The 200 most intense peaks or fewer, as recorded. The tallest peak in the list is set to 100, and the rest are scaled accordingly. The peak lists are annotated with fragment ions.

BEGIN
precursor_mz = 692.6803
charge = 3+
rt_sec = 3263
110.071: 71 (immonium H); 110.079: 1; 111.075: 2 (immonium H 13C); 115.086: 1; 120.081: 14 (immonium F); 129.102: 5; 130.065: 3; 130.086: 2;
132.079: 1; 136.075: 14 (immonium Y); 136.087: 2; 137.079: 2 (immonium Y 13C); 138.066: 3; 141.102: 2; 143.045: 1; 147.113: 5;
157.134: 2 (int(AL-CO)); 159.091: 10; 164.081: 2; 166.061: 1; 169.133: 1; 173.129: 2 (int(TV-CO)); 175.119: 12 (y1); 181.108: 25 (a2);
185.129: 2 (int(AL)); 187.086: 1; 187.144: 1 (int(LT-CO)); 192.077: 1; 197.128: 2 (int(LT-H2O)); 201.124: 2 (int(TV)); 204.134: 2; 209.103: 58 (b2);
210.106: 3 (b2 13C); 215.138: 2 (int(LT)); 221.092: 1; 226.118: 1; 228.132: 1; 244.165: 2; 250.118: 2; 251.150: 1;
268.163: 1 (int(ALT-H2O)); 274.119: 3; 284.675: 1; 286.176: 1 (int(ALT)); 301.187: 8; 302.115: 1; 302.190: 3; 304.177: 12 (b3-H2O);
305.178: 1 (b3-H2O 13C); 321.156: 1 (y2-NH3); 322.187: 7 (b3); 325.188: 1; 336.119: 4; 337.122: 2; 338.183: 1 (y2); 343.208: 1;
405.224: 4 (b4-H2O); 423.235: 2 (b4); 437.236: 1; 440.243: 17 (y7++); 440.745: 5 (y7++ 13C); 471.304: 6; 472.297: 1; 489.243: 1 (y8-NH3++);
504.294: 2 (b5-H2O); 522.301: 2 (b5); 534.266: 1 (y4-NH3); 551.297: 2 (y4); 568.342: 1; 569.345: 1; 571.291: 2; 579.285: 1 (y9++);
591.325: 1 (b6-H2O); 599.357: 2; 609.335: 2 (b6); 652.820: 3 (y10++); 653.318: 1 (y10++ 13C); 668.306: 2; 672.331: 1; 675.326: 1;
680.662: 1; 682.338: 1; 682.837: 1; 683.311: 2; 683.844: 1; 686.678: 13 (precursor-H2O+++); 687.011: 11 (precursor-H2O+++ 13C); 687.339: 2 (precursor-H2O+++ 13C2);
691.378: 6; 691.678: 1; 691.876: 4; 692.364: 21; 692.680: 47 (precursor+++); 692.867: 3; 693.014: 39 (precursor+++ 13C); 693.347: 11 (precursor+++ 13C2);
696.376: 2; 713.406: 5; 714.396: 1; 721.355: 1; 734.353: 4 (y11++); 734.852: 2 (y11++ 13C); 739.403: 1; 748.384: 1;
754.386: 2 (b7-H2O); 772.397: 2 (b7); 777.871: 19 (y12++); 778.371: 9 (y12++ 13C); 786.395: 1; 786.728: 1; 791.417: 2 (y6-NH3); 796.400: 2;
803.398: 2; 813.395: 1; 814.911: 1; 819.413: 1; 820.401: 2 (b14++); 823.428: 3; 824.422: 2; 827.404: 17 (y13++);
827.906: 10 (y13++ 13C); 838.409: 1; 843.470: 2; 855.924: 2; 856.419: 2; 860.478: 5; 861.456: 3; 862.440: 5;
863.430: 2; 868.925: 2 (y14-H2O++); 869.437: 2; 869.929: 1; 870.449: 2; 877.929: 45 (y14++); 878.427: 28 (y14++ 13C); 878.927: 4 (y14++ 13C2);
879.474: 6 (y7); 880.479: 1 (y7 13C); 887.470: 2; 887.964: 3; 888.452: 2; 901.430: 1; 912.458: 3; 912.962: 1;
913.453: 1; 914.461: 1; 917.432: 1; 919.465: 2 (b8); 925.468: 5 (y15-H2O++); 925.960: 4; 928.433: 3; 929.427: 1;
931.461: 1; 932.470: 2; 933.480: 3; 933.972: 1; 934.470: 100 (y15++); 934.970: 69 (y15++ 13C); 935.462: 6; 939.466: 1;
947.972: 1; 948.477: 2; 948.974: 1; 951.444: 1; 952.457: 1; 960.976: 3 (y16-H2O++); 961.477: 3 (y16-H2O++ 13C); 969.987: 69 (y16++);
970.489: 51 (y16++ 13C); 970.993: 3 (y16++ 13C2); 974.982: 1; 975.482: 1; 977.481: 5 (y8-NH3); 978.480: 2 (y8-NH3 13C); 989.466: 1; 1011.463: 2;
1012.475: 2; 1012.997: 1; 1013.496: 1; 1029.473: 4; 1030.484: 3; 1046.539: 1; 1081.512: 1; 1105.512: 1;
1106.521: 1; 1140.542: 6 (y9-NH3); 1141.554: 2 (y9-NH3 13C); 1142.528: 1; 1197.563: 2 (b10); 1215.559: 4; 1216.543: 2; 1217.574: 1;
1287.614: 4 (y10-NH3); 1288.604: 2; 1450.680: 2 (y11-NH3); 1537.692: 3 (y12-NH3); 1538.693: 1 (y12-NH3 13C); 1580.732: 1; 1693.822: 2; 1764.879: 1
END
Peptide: HALTVSYFYDATRNVYR (prob. 99%)
Formula: C95H138N26O27
Backbone bonds with an ion: 13 of 16
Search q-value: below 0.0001

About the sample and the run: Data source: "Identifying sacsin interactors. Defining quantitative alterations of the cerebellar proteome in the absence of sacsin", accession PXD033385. Species in the dataset: Homo sapiens and Mus musculus. Sample details: strain: C57BL/6; material: cerebellum; genotype: wild type; extract: whole tissue lysate (8 M urea); method: Orbitrap Exploris 480. Protease: trypsin. Acquired with HCD fragmentation.